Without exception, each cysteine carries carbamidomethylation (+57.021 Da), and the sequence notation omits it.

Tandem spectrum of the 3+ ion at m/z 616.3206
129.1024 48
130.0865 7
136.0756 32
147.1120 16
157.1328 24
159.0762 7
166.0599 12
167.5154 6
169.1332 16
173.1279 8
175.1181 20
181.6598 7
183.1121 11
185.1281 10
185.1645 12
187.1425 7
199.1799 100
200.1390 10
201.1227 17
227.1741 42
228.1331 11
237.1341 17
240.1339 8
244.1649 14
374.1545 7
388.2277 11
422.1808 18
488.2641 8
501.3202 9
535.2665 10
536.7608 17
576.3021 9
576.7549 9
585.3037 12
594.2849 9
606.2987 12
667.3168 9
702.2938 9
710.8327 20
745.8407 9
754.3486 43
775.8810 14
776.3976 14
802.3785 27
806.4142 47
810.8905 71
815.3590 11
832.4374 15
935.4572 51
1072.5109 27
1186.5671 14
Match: IILSSFNHESLALCSR - 99%
Modifications: only the fixed ones
Chemical formula: C80H131N23O25S
Calculated monoisotopic mass: 1845.9407 Da
Precursor error: -0.4 ppm
Cleavages seen: 12 of 15
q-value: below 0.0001
Species: Bacillus atrophaeus
Precursor neutral mass: 1845.940 Da
Residues whose order the peaks leave open: S10-L11, C14-S15
Peak labels: a2 199.18, y14^2+ 810.89, y8 935.46, y7 806.41, y13^2+ 754.35, b2 227.17, y9 1072.51, y14-17^2+ 802.38, int(LA-28) 157.13, y12^2+ 710.83, y1 175.12, y3 422.18, int(LS) 201.12, y9^2+ 536.76, y10 1186.57, y5 606.30, int(LS-18) 183.11, y4 535.27, int(LA) 185.13, y13-17^2+ 745.84, y11^2+ 667.32, int(LS-28) 173.13

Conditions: This sample is of Bacillus atrophaeus ATCC 9372 origin. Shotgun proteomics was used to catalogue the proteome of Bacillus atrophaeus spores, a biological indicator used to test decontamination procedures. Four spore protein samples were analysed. Sample details: strain: ATCC 9372; material: spores; extract: SDS-PAGE single band, trypsin digest. The digest was prepared with trypsin. Mass spectrometer: Q Exactive HF.